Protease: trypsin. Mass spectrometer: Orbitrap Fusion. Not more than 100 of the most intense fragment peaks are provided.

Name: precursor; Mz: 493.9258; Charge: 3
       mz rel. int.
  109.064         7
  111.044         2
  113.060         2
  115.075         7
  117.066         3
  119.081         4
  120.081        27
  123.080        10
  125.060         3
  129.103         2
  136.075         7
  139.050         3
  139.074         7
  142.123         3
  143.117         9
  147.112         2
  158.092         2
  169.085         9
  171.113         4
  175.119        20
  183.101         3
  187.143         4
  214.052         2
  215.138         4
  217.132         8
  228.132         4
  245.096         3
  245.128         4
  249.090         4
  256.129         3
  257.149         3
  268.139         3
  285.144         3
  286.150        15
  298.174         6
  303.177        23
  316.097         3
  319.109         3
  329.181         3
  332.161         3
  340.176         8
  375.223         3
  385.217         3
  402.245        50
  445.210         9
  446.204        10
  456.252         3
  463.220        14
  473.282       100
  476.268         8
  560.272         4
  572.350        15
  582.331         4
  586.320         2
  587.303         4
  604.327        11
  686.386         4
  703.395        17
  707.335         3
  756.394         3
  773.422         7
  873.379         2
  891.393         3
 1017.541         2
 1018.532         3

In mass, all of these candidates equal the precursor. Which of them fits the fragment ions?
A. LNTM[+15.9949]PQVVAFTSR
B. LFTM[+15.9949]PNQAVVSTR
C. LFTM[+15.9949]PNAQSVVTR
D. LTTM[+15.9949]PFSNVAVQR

The answer is D, LTTM[+15.9949]PFSNVAVQR.

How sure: 0.99
Fragment assignments: 120.081: imm. F; 143.117: internal VA-CO; 158.092: y1-NH3; 171.113: internal VA; 175.119: y1; 187.143: a2; 215.138: b2; 217.132: internal PF-CO; 228.132: internal VQ; 245.096: internal M[+15.9949]P; 245.128: internal PF; 249.090: internal TM[+15.9949]; 286.150: y2-NH3; 298.174: b3-H2O; 303.177: y2; 332.161: internal PFS; 385.217: y3-NH3; 402.245: y3; 445.210: b4-H2O; 446.204: internal PFSN; 456.252: y4-NH3; 463.220: b4; 473.282: y4; 560.272: b5; 572.350: y5; 686.386: y6; 707.335: b6; 756.394: y7-NH3; 773.422: y7; 891.393: b8-NH3; 1017.541: y9